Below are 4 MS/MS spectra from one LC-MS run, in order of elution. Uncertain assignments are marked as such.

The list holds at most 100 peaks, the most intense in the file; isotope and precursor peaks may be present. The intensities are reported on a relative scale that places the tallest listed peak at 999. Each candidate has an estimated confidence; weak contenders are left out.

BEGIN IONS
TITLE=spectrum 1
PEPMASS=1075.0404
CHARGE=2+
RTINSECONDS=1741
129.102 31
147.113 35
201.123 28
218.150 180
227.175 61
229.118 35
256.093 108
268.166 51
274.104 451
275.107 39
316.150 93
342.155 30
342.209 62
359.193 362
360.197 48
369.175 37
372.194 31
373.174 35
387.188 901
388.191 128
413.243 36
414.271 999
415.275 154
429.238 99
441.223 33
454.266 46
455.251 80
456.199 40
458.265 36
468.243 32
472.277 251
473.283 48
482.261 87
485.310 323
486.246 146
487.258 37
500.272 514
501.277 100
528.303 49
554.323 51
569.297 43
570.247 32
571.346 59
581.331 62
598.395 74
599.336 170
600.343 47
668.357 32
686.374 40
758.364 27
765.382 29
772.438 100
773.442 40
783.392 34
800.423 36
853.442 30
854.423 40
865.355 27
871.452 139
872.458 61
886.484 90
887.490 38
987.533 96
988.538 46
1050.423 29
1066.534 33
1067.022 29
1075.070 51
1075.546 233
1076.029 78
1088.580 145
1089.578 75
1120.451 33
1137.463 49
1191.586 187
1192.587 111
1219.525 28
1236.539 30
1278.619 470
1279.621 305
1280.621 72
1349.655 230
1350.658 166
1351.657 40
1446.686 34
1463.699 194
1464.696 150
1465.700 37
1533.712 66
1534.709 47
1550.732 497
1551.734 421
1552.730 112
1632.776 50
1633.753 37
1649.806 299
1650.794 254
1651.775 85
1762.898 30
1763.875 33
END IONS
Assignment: SDLIVSANSC[+71.0371]TTNC[+71.0371]LAPVAK
Certainty: likely, 65%
Competing matches: SDLIVSNASC[+71.0371]TTNC[+71.0371]LAPVAK (long shot, 10%)
The peaks leave doubt about the order of one residue pair.
Peak annotations under the best match: 129.102 = y1-H2O, 147.113 = y1, 201.123 = y2-NH3, 218.150 = y2, 268.166 = internal APV, 316.150 = b3, 414.271 = y4, 415.275 = y4+i, 429.238 = b4, 485.310 = y5, 528.303 = b5, 598.395 = y6, 668.357 = b7-H2O, 686.374 = b7, 772.438 = y7, 773.442 = y7+i, 783.392 = b8-NH3, 800.423 = b8, 886.484 = y8, 887.490 = y8+i, 987.533 = y9, 988.538 = y9+i, 1066.534 = p-NH3^2, 1088.580 = y10, 1089.578 = y10+i, 1349.655 = y12, 1350.658 = y12+i, 1351.657 = y12+2i, 1446.686 = y13-NH3, 1463.699 = y13, 1464.696 = y13+i, 1465.700 = y13+2i

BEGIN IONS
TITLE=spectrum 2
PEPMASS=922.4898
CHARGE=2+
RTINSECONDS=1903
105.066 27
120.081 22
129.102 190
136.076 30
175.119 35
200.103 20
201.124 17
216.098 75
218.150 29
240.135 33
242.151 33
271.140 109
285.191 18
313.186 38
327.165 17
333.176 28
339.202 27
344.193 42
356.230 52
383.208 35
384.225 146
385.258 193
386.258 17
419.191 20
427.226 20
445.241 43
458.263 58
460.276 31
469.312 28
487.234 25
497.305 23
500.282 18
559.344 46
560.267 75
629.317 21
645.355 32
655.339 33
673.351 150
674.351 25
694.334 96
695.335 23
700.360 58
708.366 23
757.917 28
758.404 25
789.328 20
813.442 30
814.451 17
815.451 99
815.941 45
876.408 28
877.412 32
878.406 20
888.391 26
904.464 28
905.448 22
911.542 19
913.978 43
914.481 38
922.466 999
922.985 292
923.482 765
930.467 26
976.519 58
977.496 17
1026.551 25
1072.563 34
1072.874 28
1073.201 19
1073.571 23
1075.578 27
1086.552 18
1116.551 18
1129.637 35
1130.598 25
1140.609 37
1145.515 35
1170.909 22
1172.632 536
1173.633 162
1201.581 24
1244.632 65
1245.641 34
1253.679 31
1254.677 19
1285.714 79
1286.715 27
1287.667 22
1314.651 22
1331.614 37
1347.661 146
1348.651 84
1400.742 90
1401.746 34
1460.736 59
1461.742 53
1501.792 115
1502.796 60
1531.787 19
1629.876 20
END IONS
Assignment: unidentified

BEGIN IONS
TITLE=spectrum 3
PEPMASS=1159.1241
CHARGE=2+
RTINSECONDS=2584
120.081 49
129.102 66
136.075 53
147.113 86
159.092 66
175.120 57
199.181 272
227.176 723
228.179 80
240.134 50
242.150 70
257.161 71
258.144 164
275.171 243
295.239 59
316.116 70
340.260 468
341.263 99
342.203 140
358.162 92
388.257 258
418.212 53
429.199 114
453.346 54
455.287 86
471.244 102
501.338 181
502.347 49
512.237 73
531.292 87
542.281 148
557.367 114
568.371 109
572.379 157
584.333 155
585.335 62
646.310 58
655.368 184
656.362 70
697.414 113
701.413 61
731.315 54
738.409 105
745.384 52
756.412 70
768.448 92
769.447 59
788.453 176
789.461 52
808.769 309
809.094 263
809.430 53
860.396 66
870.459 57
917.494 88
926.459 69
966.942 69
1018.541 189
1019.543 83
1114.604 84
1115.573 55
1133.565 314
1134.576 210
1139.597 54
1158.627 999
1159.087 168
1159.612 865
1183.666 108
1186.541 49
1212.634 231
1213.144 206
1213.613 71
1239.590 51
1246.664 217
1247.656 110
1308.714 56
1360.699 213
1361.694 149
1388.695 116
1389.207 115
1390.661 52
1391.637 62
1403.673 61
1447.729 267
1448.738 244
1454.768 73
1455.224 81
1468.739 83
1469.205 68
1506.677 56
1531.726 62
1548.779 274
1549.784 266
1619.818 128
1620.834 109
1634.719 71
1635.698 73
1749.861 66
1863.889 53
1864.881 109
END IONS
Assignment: ILILDEATSNLDTESEALIQK selected as M+1
Certainty: very likely, 90%
Competing matches: -
Peak annotations: 129.102 = y1-H2O, 147.113 = y1, 199.181 = a2, 227.176 = b2, 228.179 = b2+i, 242.150 = internal IQ, 257.161 = y2-H2O, 258.144 = y2-NH3, 275.171 = y2, 316.116 = internal DEA, 340.260 = b3, 341.263 = b3+i, 342.203 = internal ILD, 358.162 = internal LDE, 388.257 = y3, 429.199 = internal LDEA, 453.346 = b4, 455.287 = internal LILD, 471.244 = internal ILDE, 501.338 = y4, 502.347 = y4+i, 568.371 = b5, 572.379 = y5, 697.414 = b6, 701.413 = y6, 768.448 = b7, 769.447 = b7+i, 788.453 = y7, 789.461 = y7+i, 917.494 = y8, 1018.541 = y9, 1019.543 = y9+i, 1133.565 = y10, 1134.576 = y10+i, 1183.666 = b11, 1246.664 = y11, 1360.699 = y12, 1361.694 = y12+i, 1447.729 = y13, 1448.738 = y13+i, 1548.779 = y14, 1549.784 = y14+i, 1619.818 = y15, 1620.834 = y15+i, 1863.889 = y17, 1864.881 = y17+i

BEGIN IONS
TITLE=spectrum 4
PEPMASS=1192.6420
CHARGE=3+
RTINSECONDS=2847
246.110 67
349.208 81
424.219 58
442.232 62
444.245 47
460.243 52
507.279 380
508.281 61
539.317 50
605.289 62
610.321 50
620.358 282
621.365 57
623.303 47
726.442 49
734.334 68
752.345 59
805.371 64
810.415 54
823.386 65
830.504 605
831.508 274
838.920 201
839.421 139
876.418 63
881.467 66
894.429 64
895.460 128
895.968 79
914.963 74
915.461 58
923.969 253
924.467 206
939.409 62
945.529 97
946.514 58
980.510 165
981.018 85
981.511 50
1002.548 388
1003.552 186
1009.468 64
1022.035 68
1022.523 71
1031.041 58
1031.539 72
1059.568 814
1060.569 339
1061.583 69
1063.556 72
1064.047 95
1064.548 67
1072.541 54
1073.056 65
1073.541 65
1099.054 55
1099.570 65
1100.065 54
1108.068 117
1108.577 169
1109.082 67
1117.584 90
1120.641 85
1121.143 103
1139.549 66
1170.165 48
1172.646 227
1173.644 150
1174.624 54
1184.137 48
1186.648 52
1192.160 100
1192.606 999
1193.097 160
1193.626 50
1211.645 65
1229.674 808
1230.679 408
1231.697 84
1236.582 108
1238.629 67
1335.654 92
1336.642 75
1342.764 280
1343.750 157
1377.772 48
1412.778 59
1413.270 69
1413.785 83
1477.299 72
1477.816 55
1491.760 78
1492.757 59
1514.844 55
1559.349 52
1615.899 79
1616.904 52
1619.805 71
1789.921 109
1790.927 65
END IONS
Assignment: SGTLTYEAADQVVRQGLGITTAIGIGGDPIIGTTTK selected as M+1
Certainty: near certain, 99%
Competing matches: -
Peak annotations: 246.110 = b3, 349.208 = y3, 442.232 = b5-H2O, 460.243 = b5, 507.279 = y5, 508.281 = y5+i, 605.289 = b6-H2O, 620.358 = y6, 621.365 = y6+i, 623.303 = b6, 734.334 = b7-H2O, 752.345 = b7, 805.371 = b8-H2O, 810.415 = b15^2, 823.386 = b8, 830.504 = y8, 831.508 = y8+i, 838.920 = b16^2, 839.421 = b16^2+i, 876.418 = b9-H2O, 894.429 = b9, 895.460 = b17^2, 895.968 = b17^2+i, 914.963 = b18-H2O^2, 915.461 = b18-H2O^2+i, 923.969 = b18^2, 924.467 = b18^2+i, 945.529 = y9, 980.510 = b19^2, 981.018 = b19^2+i, 1002.548 = y10, 1003.552 = y10+i, 1009.468 = b10, 1022.035 = b20-H2O^2, 1022.523 = b20-NH3^2, 1031.041 = b20^2, 1031.539 = b20^2+i, 1059.568 = y11, 1060.569 = y11+i, 1072.541 = b21-H2O^2, 1073.056 = b21-NH3^2, 1108.068 = b22-H2O^2, 1108.577 = b22-H2O^2+i, 1109.082 = b22-H2O^2+2i, 1120.641 = y23^2, 1121.143 = y23^2+i, 1170.165 = y24^2, 1172.646 = y12, 1173.644 = y12+i, 1186.648 = p-NH3^3, 1211.645 = y13-H2O, 1229.674 = y13, 1230.679 = y13+i, 1236.582 = b12, 1335.654 = b13, 1342.764 = y14, 1491.760 = b14, 1492.757 = b14+i, 1514.844 = y16, 1615.899 = y17, 1616.904 = y17+i, 1619.805 = b15, 1789.921 = b17, 1790.927 = b17+i

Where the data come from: Species in the dataset: Cellulophaga lytica and Pseudosulfitobacter pseudonitzschiae. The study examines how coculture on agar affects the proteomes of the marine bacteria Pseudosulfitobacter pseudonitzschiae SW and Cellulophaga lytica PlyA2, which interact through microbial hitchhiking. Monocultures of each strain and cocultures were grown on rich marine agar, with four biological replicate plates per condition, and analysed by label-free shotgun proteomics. Conditions of this sample: material: cells from agar colonies; medium: RMAR agar (1.2% agar). Protease for the digest: trypsin. Acquired on Orbitrap Exploris 480 with HCD.